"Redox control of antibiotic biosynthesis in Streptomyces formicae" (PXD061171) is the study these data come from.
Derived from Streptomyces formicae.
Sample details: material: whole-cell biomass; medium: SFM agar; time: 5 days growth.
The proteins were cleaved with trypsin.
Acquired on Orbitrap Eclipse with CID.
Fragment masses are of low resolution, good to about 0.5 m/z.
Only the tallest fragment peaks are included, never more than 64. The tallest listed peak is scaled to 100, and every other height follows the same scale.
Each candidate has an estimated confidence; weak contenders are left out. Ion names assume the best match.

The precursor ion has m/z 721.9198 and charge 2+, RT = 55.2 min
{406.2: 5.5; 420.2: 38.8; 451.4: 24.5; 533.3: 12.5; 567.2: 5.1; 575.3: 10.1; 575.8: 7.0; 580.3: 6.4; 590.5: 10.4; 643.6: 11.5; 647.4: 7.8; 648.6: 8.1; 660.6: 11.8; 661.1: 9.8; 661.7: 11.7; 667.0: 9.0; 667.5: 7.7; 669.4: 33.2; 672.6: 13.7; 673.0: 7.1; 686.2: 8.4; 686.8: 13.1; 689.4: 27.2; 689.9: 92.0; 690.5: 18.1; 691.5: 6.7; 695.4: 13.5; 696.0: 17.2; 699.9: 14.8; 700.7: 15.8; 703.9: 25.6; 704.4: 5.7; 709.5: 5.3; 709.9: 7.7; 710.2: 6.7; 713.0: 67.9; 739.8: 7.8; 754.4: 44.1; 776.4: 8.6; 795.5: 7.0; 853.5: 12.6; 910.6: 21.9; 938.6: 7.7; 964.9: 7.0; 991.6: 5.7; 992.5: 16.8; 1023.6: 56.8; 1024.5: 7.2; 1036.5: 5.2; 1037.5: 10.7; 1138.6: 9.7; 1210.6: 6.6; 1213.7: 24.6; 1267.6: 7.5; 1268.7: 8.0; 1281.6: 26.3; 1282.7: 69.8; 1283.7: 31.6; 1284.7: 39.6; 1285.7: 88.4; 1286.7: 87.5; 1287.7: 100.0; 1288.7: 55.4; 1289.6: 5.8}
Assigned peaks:
* 420.2 = b1
* 451.4 = y1
* 533.3 = b2
* 580.3 = y2
* 590.5 = b3
* 667.5 = y3
* 689.4 = b4
* 713.0 = precursor-H2O++
* 754.4 = y4
* 776.4 = b5
* 853.5 = y5
* 910.6 = y6
* 992.5 = b7
* 1023.6 = y7
* 1024.5 = y7 iso1
Proposed sequence: (tmtpro)-DLGVSSEK(tmtpro) (secure, 99%)
Modified residues: a TMTpro tag on the N-terminus and a TMTpro tag on K8
Molecular formula: C50[13C]14H109N11[15N]4O21
Calculated mass: 1441.8274 Da
Share of listed intensity explained: 26%
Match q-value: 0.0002
Protein: Probable acetyl-CoA acetyltransferase (KY5_5517, A0A291QGG5)
Protein positions: 335-342
Precursor neutral mass: 1441.825 Da
Order not shown by the fragments: none